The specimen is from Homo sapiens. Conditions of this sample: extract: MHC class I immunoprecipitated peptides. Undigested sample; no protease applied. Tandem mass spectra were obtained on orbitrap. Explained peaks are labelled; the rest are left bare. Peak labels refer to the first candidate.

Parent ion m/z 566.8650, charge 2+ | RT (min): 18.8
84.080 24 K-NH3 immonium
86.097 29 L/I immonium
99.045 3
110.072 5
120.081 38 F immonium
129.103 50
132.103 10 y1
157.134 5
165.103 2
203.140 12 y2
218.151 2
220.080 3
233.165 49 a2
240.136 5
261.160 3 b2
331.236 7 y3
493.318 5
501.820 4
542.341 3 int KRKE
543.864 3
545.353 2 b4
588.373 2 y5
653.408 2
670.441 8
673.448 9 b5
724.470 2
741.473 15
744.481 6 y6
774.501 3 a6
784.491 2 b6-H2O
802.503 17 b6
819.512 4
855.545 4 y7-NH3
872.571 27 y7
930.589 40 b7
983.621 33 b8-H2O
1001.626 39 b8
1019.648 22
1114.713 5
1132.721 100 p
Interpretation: FIKRKEKAI, probability 0.99
Modifications: none
Chemical formula: C53H93N15O12
Theoretical neutral mass: 1131.7128 Da
Intensity explained: 76%
Bond coverage: 7 of 8
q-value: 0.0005
From protein: Coiled-coil domain-containing protein 93 (CCDC93, Q567U6)
Position in protein: 158-166
Precursor neutral mass: 1131.715 Da